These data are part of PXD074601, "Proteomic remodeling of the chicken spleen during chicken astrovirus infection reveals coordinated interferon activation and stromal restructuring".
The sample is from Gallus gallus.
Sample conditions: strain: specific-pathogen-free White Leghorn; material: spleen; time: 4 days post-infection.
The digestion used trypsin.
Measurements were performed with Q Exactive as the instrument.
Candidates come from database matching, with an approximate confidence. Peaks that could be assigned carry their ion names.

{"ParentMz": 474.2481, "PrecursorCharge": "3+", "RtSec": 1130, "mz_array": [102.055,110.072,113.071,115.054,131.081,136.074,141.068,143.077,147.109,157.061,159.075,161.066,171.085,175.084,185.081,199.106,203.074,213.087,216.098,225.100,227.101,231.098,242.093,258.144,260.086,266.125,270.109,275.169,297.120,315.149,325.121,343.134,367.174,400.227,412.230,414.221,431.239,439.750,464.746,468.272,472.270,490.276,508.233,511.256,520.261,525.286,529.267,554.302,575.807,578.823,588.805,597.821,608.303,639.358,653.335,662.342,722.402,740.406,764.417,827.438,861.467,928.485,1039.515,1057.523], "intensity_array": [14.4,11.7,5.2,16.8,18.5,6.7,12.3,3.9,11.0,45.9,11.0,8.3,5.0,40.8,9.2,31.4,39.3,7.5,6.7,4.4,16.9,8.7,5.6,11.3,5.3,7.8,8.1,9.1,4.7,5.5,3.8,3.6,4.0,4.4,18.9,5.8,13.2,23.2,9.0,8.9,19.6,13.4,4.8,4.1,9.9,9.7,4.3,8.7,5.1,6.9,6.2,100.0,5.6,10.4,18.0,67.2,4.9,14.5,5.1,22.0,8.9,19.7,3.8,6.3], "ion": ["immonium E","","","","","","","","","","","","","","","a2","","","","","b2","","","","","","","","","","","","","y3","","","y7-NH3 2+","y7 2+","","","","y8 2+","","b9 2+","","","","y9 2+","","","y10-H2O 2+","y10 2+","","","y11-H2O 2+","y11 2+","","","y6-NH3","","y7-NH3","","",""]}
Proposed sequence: PESQTPPQRPQR, 99%
Cleavages seen: 6 of 11; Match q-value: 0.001; Precursor neutral mass: 1419.722 Da; Stretches of unproven order: P6-R9, P10-R12